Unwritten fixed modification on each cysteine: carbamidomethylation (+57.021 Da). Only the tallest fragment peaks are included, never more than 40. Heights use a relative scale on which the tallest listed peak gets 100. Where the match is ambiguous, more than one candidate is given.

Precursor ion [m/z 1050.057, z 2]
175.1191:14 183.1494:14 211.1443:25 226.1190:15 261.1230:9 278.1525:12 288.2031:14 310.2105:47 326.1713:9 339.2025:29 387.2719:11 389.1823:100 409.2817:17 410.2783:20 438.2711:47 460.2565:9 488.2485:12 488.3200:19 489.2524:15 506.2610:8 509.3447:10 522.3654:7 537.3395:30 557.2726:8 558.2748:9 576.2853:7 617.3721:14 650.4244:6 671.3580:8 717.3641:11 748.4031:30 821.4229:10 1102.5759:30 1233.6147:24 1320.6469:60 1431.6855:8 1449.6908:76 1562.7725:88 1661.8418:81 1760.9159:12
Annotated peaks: y1+ at 175.1191, PL-CO internal at 183.1494, PL internal at 211.1443, b3+ at 226.1190, y2+ at 288.2031, PLV internal at 310.2105, b4+ at 339.2025, y3+ at 387.2719, PLVV internal at 409.2817, a5+ at 410.2783, b5+ at 438.2711, y4+ at 488.3200, a6+ at 509.3447, PLVVI internal at 522.3654, b6+ at 537.3395, b7+ at 650.4244, y6+ at 748.4031, y7+ at 1102.5759, y8+ at 1233.6147, y9+ at 1320.6469, y10-H2O+ at 1431.6855, y10+ at 1449.6908, y11+ at 1562.7725, y12+ at 1661.8418, y13+ at 1760.9159
Proposed peptide: GAPLVVIESMK[Biotin]METVIR, 90%
Modified residues: biotinylation on K11
Monoisotopic mass: 2098.0989 Da
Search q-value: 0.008
Organism: Sordaria macrospora
Order not fixed by the main ion series: G1-P3, M12-E13

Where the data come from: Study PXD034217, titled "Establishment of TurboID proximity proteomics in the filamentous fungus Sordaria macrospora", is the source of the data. The sample analysed here came from Sordaria macrospora. Digestion enzyme: trypsin. Instrument: Q Exactive HF. Fragments with a clear isotope pattern were recalculated as singly charged ions.